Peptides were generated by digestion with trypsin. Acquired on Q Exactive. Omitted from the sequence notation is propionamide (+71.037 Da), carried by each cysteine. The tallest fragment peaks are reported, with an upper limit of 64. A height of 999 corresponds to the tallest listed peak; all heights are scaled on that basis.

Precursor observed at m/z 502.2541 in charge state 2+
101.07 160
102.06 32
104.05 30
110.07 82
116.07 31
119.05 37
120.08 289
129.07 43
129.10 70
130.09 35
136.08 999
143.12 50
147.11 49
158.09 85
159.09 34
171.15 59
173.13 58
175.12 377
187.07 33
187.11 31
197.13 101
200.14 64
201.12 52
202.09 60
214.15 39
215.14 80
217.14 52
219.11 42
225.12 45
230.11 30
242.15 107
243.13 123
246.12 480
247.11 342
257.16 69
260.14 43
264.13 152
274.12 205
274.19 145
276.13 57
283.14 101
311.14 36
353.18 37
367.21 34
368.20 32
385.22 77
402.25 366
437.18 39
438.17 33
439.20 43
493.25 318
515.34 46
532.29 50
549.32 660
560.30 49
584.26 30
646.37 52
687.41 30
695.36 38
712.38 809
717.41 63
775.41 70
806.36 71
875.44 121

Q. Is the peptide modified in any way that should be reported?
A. No, none to report.

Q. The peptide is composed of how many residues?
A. The peptide is 7 residues long.

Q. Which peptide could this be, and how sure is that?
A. QYYFQVR
How sure: secure, 99%

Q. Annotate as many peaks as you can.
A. 136.08 imm Y; 712.38 y5; 549.32 y4; 175.12 y1; 402.25 y3; 493.25 precursor-H2O 2+; 120.08 imm F; 274.12 b2-H2O; 101.07 a1; 264.13 a2; 274.19 y2; 875.44 y6; 283.14 internal YF-CO; 158.09 y1-NH3; 385.22 y3-NH3; 257.16 y2-NH3; 276.13 internal FQ; 532.29 y4-NH3; 439.20 internal YFQ; 437.18 b3-H2O; 311.14 internal YF; 584.26 b4-H2O

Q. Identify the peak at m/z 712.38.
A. At m/z 712.38 the ion is y5, which denotes the last 5 residues (YFQVR), charge 1+.